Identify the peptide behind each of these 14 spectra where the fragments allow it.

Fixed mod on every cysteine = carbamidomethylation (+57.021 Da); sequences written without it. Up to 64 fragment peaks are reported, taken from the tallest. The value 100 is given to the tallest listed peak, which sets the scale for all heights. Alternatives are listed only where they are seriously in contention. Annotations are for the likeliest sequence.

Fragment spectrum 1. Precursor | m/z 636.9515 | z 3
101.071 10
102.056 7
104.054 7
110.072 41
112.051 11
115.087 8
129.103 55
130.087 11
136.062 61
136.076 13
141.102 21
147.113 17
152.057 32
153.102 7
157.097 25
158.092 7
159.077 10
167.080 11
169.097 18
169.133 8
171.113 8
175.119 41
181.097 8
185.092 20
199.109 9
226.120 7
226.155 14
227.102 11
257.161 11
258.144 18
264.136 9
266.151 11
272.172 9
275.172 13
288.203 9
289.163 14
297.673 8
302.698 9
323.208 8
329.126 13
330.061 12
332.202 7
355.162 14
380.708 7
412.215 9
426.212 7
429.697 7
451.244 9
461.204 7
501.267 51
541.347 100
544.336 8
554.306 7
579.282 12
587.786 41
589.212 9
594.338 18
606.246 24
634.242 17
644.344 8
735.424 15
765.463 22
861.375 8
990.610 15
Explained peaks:
m/z 147.113: y1
m/z 275.172: y2
m/z 501.267: y4
m/z 861.375: y7
m/z 169.097: b2
m/z 129.103: y1-18
m/z 130.087: y1-17
m/z 257.161: y2-18
m/z 258.144: y2-17
m/z 594.338: b6-98
m/z 297.673: b6-98^2+
m/z 426.212: b8-98^2+
m/z 141.102: a2
m/z 101.071: immonium Q
m/z 102.056: immonium E
m/z 104.054: immonium M
Leading candidate: PATRVS(ph)PCVNMDPEQK (confidence 85%)
Calculated mass: 1907.8271 Da
Observed mass: 1907.833 Da
Order not fixed by the main ion series: P1-A2, T3-V9, N10-D12, P13-E14

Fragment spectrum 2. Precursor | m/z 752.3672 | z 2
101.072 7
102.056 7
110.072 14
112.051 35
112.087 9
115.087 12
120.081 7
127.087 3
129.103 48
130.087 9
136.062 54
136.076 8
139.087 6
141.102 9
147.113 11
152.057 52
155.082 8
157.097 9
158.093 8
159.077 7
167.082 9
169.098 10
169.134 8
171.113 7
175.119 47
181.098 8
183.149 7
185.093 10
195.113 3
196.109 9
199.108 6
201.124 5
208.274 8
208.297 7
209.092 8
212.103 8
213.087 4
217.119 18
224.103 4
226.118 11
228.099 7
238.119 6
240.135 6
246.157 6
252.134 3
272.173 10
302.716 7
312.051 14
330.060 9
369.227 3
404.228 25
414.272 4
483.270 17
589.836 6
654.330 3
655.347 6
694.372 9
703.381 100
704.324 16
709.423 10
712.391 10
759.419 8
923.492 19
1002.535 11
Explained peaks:
m/z 175.119: y1
m/z 404.228: y4
m/z 923.492: y9
m/z 589.836: y11^2+
m/z 159.077: b2
m/z 158.093: y1-17
m/z 228.099: b3-98
m/z 483.270: b5-98
m/z 1002.535: b10-98
m/z 703.381: p-98^2+
m/z 112.087: immonium R-17
Leading candidate: SAS(ph)VRPPPLDAASR (confidence 75%) or S(ph)ASVRPPPLDAASR (confidence 15%)
Observed mass: 1502.720 Da

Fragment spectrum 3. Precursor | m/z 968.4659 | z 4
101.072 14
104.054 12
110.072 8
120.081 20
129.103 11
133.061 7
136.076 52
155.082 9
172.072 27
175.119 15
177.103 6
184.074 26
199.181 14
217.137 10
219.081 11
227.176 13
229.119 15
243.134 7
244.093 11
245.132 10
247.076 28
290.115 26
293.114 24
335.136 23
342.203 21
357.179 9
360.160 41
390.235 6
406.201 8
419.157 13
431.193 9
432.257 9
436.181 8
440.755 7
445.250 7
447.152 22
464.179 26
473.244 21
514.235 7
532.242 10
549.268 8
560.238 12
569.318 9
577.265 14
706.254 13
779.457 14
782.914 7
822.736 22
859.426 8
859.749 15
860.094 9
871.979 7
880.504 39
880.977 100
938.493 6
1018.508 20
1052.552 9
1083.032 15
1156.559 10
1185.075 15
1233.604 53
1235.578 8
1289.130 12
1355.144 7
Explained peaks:
m/z 175.119: y1
m/z 432.257: y4
m/z 569.318: y5
m/z 779.457: y7
m/z 390.235: y7^2+
m/z 880.504: y8
m/z 440.755: y8^2+
m/z 1052.552: y10
m/z 782.914: y14^2+
m/z 880.977: y16^2+
m/z 938.493: y17^2+
m/z 1018.508: y18^2+
m/z 1083.032: y19^2+
m/z 1156.559: y20^2+
m/z 1185.075: y21^2+
m/z 1233.604: y22^2+
m/z 822.736: y22^3+
m/z 1355.144: y24^2+
m/z 172.072: b2
m/z 335.136: b3
m/z 464.179: b4
m/z 577.265: b5
m/z 871.979: y16-18^2+
m/z 447.152: b4-17
m/z 560.238: b5-17
m/z 436.181: a4
m/z 549.268: a5
m/z 155.082: internal PG
m/z 199.181: internal II-28
m/z 217.137: internal ML-28
m/z 219.081: internal DM-28
m/z 227.176: internal II
m/z 229.119: internal ID
m/z 243.134: internal EI
m/z 244.093: internal DQ
m/z 245.132: internal ML
m/z 247.076: internal DM
m/z 293.114: internal YE
m/z 342.203: internal IID
m/z 357.179: internal LDQ
m/z 360.160: internal IDM
m/z 406.201: internal YEI
m/z 431.193: internal PGFE
m/z 473.244: internal IIDM
m/z 706.254: internal PGFECD
m/z 101.072: immonium Q
m/z 104.054: immonium M
m/z 110.072: immonium H
m/z 120.081: immonium F
m/z 136.076: immonium Y
Leading candidate: GNYEIIDMLLDQPGFECDPVNRLEGDTPLHSAVR (confidence 99%)
Calculated mass: 3869.8353 Da
Observed mass: 3869.834 Da
Order not fixed by the main ion series: G1-N2, I6-L10, D11-Q12, P19-V20, N21-E24, G25-D26, P28-L29, S31-V33

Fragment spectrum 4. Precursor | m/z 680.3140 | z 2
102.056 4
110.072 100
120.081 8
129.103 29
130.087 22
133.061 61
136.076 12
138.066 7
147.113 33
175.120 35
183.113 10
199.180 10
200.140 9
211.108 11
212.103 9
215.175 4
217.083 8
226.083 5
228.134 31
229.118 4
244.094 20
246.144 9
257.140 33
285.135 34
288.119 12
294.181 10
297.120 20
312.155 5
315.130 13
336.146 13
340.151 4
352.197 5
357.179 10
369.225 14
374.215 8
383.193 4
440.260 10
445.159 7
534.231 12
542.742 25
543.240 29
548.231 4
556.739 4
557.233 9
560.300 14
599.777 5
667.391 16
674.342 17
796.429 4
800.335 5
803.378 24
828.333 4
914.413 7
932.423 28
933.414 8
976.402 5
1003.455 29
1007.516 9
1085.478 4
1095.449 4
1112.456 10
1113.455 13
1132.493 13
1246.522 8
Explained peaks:
m/z 175.120: y1
m/z 374.215: y3
m/z 560.300: y4
m/z 674.342: y5
m/z 803.378: y6
m/z 932.423: y7
m/z 1003.455: y8
m/z 1132.493: y9
m/z 1246.522: y10
m/z 228.134: b2
m/z 357.179: b3
m/z 800.335: b7
m/z 914.413: y7-18
m/z 211.108: b2-17
m/z 340.151: b3-17
m/z 200.140: a2
m/z 297.120: internal NEA-18
m/z 315.130: internal NEA
m/z 102.056: immonium E
Leading candidate: INEAEENWQAR (confidence 99%)
Calculated mass: 1358.6215 Da
Observed mass: 1358.613 Da
Order not fixed by the main ion series: Q9-A10

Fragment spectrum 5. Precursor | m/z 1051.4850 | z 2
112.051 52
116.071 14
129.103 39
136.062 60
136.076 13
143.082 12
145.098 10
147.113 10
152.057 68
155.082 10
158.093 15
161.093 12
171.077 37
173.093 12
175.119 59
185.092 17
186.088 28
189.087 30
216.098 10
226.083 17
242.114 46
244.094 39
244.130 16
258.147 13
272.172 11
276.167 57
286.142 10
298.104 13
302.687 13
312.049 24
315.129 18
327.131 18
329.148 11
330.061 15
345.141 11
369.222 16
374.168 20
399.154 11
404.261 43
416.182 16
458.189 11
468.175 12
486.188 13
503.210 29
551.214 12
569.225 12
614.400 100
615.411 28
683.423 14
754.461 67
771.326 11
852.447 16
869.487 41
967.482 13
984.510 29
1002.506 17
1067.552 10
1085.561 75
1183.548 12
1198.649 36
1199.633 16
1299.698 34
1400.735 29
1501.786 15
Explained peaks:
m/z 175.119: y1
m/z 276.167: y2
m/z 404.261: y3
m/z 614.400: y5
m/z 1183.548: y10
m/z 189.087: b2
m/z 374.168: b4
m/z 503.210: b5
m/z 158.093: y1-17
m/z 683.423: y6-98
m/z 754.461: y7-98
m/z 869.487: y8-98
m/z 984.510: y9-98
m/z 1085.561: y10-98
m/z 1198.649: y11-98
m/z 1299.698: y12-98
m/z 1400.735: y13-98
m/z 1501.786: y14-98
m/z 171.077: b2-18
m/z 242.114: b3-18
m/z 486.188: b5-17
m/z 161.093: a2
m/z 1002.506: p-98^2+
m/z 145.098: internal TA-28
m/z 155.082: internal TA-18
m/z 173.093: internal TA
m/z 186.088: internal AN
m/z 216.098: internal NE-28
m/z 226.083: internal NE-18
m/z 244.094: internal NE
m/z 315.129: internal ANE
m/z 327.131: internal NET-18
m/z 345.141: internal NET
Leading candidate: STANETTTLTDDAS(ph)PIKTR (confidence 99%)
Calculated mass: 2100.9576 Da
Observed mass: 2100.955 Da
Order not fixed by the main ion series: S1-T2, A3-N4, T6-L9, T10-S14, P15-I16

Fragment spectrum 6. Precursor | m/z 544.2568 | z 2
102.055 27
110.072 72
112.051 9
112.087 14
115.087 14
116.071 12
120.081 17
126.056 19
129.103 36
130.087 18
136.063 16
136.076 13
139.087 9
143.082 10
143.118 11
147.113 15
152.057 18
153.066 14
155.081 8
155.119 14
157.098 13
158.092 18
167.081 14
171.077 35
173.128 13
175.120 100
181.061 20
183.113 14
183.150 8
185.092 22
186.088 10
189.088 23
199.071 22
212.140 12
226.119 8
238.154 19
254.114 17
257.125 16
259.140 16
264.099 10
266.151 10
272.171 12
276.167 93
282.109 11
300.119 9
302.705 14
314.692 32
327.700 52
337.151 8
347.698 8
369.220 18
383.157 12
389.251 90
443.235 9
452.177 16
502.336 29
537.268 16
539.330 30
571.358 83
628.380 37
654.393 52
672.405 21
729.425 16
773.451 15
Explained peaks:
m/z 175.120: y1
m/z 276.167: y2
m/z 389.251: y3
m/z 502.336: y4
m/z 158.092: y1-17
m/z 259.140: y2-17
m/z 571.358: y5-98
m/z 672.405: y6-98
m/z 773.451: y7-98
m/z 199.071: b2-18
m/z 300.119: b3-18
m/z 102.055: a1
m/z 189.088: a2
m/z 112.087: immonium R-17
Leading candidate: ESTTS(ph)LITR (confidence 90%) or ESTT(ph)SLITR (confidence 5%)
Calculated mass: 1086.4958 Da
Observed mass: 1086.499 Da
Order not fixed by the main ion series: E1-S5

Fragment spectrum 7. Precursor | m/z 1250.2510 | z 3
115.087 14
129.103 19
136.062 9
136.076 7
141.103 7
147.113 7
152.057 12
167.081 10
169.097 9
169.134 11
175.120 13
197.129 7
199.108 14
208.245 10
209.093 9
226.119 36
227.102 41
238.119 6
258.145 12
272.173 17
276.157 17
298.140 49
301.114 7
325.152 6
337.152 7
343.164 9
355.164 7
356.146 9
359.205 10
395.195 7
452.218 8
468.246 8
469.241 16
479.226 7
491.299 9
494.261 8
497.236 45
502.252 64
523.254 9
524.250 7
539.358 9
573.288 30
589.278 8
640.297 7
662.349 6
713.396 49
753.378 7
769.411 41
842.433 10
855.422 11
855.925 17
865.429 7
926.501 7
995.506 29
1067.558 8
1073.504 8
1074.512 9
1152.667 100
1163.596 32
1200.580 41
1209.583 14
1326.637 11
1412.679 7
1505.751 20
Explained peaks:
m/z 147.113: y1
m/z 276.157: y2
m/z 502.252: y4
m/z 573.288: y5
m/z 769.411: y7
m/z 995.506: y9
m/z 1163.596: y11
m/z 1505.751: y15
m/z 753.378: y15^2+
m/z 129.103: y1-18
m/z 258.145: y2-18
m/z 301.114: b4-98
m/z 497.236: b6-98
m/z 298.140: internal PEA
m/z 337.152: internal QEP-18
m/z 343.164: internal PSAS
m/z 355.164: internal QEP
m/z 356.146: internal PEE
m/z 395.195: internal PEAP
m/z 452.218: internal EPQP
m/z 468.246: internal PLQE
m/z 494.261: internal PEPVA
m/z 523.254: internal PQPEA
m/z 589.278: internal PS(ph)PVK
Leading candidate: SSGS(ph)PVPS(ph)PVKAPLQEPQPEAPSASPAPEPVAPEEK (confidence 60%) or S(ph)SGSPVPS(ph)PVKAPLQEPQPEAPSASPAPEPVAPEEK (confidence 15%) or SS(ph)GSPVPS(ph)PVKAPLQEPQPEAPSASPAPEPVAPEEK (confidence 10%)
Observed mass: 3747.731 Da

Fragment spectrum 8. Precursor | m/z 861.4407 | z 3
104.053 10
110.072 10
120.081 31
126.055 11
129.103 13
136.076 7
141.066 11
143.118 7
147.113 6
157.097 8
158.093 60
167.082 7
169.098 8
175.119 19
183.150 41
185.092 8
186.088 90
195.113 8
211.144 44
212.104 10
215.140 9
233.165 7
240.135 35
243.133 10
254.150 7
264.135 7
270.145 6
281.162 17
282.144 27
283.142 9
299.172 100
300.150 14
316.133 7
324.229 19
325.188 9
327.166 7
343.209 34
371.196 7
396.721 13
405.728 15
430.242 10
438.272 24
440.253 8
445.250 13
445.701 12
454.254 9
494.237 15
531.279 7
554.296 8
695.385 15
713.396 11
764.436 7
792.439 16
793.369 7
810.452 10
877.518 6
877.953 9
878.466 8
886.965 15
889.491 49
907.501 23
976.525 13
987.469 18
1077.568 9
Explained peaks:
m/z 175.119: y1
m/z 343.209: y3
m/z 430.242: y4
m/z 793.369: y7
m/z 987.469: y9
m/z 494.237: y9^2+
m/z 186.088: b2
m/z 299.172: b3
m/z 695.385: y7-98
m/z 792.439: y8-98
m/z 396.721: y8-98^2+
m/z 889.491: y9-98
m/z 445.250: y9-98^2+
m/z 976.525: y10-98
m/z 1077.568: y11-98
m/z 281.162: b3-18
m/z 282.144: b3-17
m/z 158.093: a2
m/z 157.097: internal SP-28
m/z 167.082: internal SP-18
m/z 169.098: internal PA
m/z 183.150: internal IP-28
m/z 185.092: internal SP
m/z 195.113: internal PP
m/z 211.144: internal IP
m/z 212.104: internal NP
m/z 215.140: internal IT
m/z 270.145: internal PAT
m/z 283.142: internal NPA
m/z 324.229: internal IPI
m/z 325.188: internal INP
m/z 327.166: internal PATG
m/z 438.272: internal PIIN
m/z 440.253: internal PATGI
m/z 104.053: immonium M
Leading candidate: NAIPIINPATGITMTSPPPS(ph)VSPAR (confidence 60%) or NAIPIINPATGITMTSPPPSVS(ph)PAR (confidence 25%)
Observed mass: 2581.300 Da

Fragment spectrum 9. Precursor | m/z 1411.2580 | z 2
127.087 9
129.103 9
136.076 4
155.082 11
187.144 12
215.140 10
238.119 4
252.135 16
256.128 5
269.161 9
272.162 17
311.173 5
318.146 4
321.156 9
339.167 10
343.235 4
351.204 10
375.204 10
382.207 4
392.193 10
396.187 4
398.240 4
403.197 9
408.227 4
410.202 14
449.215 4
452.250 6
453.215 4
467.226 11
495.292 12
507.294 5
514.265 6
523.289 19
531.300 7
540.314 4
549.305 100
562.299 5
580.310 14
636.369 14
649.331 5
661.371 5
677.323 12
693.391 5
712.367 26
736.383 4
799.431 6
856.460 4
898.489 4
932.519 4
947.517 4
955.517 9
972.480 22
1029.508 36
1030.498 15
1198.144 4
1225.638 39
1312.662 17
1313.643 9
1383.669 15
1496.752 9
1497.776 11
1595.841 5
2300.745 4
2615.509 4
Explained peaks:
m/z 351.204: y3
m/z 452.250: y4
m/z 549.305: y5
m/z 712.367: y6
m/z 972.480: y8
m/z 1029.508: y9
m/z 1225.638: y11
m/z 1312.662: y12
m/z 1595.841: y15
m/z 215.140: b2
m/z 272.162: b3
m/z 129.103: y1-18
m/z 531.300: y5-18
m/z 507.294: b6-18
m/z 661.371: b8-18
m/z 932.519: b11-18
m/z 187.144: a2
m/z 127.087: internal GP-28
m/z 155.082: internal GP
m/z 238.119: internal ASP-18
m/z 252.135: internal GPP
m/z 256.128: internal ASP
m/z 311.173: internal GVGP
m/z 318.146: internal GPY
m/z 339.167: internal PPGS
m/z 403.197: internal PTGF
m/z 410.202: internal PPGSA
m/z 514.265: internal PVGPY
m/z 523.289: internal PPGSAL
m/z 136.076: immonium Y
Leading candidate: TLGVGPPGSALLYVIASPVGPYYPTGFK (confidence 90%)
Calculated mass: 2820.5102 Da
Observed mass: 2820.501 Da
Order not fixed by the main ion series: T1-L2, V4-Y13, V14-A16, P18-V19, P21-Y22, G26-K28

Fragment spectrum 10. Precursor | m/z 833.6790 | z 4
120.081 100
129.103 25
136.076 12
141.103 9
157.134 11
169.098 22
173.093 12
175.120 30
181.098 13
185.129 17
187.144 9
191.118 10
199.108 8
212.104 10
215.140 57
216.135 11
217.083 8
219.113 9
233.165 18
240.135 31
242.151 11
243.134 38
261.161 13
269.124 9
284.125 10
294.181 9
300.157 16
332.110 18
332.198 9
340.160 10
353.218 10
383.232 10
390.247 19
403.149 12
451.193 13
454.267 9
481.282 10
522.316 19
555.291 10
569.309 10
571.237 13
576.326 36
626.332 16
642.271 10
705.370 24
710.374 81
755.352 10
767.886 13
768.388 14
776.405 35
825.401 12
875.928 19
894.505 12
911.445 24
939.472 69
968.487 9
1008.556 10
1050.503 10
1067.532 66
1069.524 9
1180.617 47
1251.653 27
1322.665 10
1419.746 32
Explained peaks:
m/z 175.120: y1
m/z 390.247: y3
m/z 576.326: y4
m/z 705.370: y5
m/z 776.405: y6
m/z 939.472: y7
m/z 1067.532: y8
m/z 1180.617: y9
m/z 1251.653: y10
m/z 626.332: y10^2+
m/z 1419.746: y12
m/z 710.374: y12^2+
m/z 767.886: y13^2+
m/z 825.401: y14^2+
m/z 875.928: y15^2+
m/z 911.445: y16^2+
m/z 243.134: b2
m/z 300.157: b3
m/z 1050.503: y8-17
m/z 215.140: a2
m/z 141.103: internal PA-28
m/z 157.134: internal LA-28
m/z 169.098: internal PA
m/z 173.093: internal AT
m/z 181.098: internal PT-18
m/z 185.129: internal LA
m/z 191.118: internal AF-28
m/z 199.108: internal PT
m/z 212.104: internal PN
m/z 216.135: internal SK
m/z 217.083: internal TD
m/z 219.113: internal AF
m/z 233.165: internal FL-28
m/z 240.135: internal PAA
m/z 242.151: internal LQ
m/z 261.161: internal FL
m/z 269.124: internal GPN
m/z 284.125: internal EGP
m/z 332.110: internal TDD
m/z 332.198: internal AFL
m/z 340.160: internal GPNA
m/z 353.218: internal PAAL
m/z 383.232: internal PTLA
m/z 403.149: internal ATDD
m/z 454.267: internal PTLAA
m/z 481.282: internal PAALQ
m/z 120.081: immonium F
m/z 136.076: immonium Y
m/z 768.388: y13^2+ isotope
Leading candidate: IEGPNASKPTLAAFLATDDPAALQYAEWSKR (confidence 99%)
Calculated mass: 3330.6885 Da
Observed mass: 3330.687 Da
Order not fixed by the main ion series: I1-E2, P4-L15, P20-A21, S29-K30

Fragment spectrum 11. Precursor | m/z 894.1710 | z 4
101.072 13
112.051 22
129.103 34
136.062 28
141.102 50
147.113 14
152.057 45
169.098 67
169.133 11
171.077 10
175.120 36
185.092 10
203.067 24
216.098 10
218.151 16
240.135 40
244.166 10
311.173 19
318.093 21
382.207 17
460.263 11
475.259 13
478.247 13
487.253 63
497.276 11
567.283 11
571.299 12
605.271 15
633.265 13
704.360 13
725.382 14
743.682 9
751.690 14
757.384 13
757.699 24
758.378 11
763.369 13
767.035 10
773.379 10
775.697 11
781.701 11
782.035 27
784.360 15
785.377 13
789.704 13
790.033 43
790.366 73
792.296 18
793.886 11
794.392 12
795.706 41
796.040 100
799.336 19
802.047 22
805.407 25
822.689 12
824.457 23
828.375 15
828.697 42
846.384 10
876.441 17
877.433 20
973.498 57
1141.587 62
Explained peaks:
m/z 147.113: y1
m/z 218.151: y2
m/z 475.259: y5
m/z 704.360: y7
m/z 805.407: y8
m/z 876.441: y9
m/z 973.498: y10
m/z 487.253: y10^2+
m/z 1141.587: y12
m/z 571.299: y12^2+
m/z 203.067: b2
m/z 318.093: b3
m/z 792.296: b8
m/z 129.103: y1-18
m/z 478.247: y10-18^2+
m/z 240.135: internal APA
m/z 311.173: internal APAA
m/z 382.207: internal PAAAA
m/z 497.276: internal PAAEK
m/z 567.283: internal PTPAAE
m/z 101.072: immonium Q
Leading candidate: SDDSTTNAPAAAAAS(ph)PTPAAEKEVVPAPATTQAGEAK (confidence 55%) or SDDSTTNAPAAAAASPT(ph)PAAEKEVVPAPATTQAGEAK (confidence 30%)
Observed mass: 3572.655 Da

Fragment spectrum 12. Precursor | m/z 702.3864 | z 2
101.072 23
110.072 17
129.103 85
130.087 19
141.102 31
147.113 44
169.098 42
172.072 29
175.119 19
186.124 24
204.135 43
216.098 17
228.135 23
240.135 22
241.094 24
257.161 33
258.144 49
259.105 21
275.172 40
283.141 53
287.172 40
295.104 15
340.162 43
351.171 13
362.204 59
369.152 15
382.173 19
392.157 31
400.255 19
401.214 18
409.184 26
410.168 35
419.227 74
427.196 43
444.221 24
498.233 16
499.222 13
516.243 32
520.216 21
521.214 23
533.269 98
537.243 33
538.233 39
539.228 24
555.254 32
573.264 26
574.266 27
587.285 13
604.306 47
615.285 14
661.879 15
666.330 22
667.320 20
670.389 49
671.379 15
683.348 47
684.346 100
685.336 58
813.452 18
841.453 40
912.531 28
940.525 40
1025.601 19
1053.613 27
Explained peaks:
m/z 147.113: y1
m/z 204.135: y2
m/z 351.171: y3
m/z 216.098: b2
m/z 841.453: b8
m/z 940.525: b9
m/z 1053.613: b10
m/z 129.103: y1-18
m/z 130.087: y1-17
m/z 186.124: y2-18
m/z 287.172: y3-64
m/z 400.255: y4-64
m/z 101.072: a1
m/z 912.531: a9
m/z 670.389: p-64^2+
Leading candidate: QSLRGEAVVLM(ox)GK (confidence 90%)
Calculated mass: 1402.7602 Da
Observed mass: 1402.758 Da
Order not fixed by the main ion series: Q1-S2, L3-V8

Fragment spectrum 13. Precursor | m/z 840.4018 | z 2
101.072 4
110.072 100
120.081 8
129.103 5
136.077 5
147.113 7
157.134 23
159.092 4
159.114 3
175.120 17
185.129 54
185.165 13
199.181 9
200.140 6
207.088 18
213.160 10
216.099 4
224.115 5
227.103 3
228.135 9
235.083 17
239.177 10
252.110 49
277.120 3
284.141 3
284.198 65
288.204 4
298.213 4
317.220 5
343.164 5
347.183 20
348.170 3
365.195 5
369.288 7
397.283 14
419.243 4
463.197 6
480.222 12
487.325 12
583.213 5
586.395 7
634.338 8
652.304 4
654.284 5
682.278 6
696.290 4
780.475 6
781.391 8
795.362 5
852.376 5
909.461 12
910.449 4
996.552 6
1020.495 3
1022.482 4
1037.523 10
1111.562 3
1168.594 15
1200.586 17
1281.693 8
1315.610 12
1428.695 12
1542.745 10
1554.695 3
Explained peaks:
m/z 175.120: y1
m/z 288.204: y2
m/z 419.243: y3
m/z 634.338: y5
m/z 909.461: y7
m/z 1037.523: y8
m/z 1200.586: y9
m/z 1315.610: y10
m/z 1428.695: y11
m/z 1542.745: y12
m/z 252.110: b2
m/z 365.195: b3
m/z 480.222: b4
m/z 1020.495: y8-17
m/z 235.083: b2-17
m/z 347.183: b3-18
m/z 348.170: b3-17
m/z 463.197: b4-17
m/z 224.115: a2
m/z 200.140: internal NL-28
m/z 216.099: internal SQ
m/z 228.135: internal NL
m/z 343.164: internal NLD
m/z 101.072: immonium Q
m/z 110.072: immonium H
m/z 120.081: immonium F
m/z 136.077: immonium Y
Leading candidate: HNLDYQQFSQMLR (confidence 99%)
Calculated mass: 1678.7886 Da
Observed mass: 1678.789 Da
Order not fixed by the main ion series: Q7-F8, S9-Q10

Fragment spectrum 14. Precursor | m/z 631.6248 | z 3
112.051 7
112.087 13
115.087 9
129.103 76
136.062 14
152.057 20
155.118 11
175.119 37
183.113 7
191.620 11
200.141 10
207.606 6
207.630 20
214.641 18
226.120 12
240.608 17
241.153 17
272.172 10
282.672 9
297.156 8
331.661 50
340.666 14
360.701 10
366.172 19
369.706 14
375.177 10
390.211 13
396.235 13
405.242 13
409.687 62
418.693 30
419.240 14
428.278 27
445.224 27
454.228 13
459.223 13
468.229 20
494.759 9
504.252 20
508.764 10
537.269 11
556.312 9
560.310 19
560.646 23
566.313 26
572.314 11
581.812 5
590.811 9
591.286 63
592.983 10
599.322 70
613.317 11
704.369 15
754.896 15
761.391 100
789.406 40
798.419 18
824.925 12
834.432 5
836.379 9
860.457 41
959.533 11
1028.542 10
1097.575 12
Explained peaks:
m/z 175.119: y1
m/z 390.211: y4
m/z 504.252: y5
m/z 591.286: y6
m/z 704.369: y7
m/z 761.391: y8
m/z 860.457: y9
m/z 959.533: y10
m/z 240.608: b3^2+
m/z 340.666: b5^2+
m/z 1028.542: y11-18
m/z 191.620: b3-98^2+
m/z 241.153: b4-98^2+
m/z 331.661: b5-18^2+
m/z 375.177: b6-98^2+
m/z 836.379: b7-98
m/z 418.693: b7-98^2+
m/z 468.229: b8-98^2+
m/z 112.087: immonium R-17
Leading candidate: RRS(ph)VTS(ph)SVVGLSNGSAR (confidence 50%) or RRS(ph)VT(ph)SSVVGLSNGSAR (confidence 25%) or RRS(ph)VTSS(ph)VVGLSNGSAR (confidence 10%)
Observed mass: 1891.853 Da

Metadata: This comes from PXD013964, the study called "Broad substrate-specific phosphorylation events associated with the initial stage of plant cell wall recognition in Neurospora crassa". The sample comes from Neurospora crassa. The proteins underwent trypsin digestion. Mass spectrometer used: Q Exactive.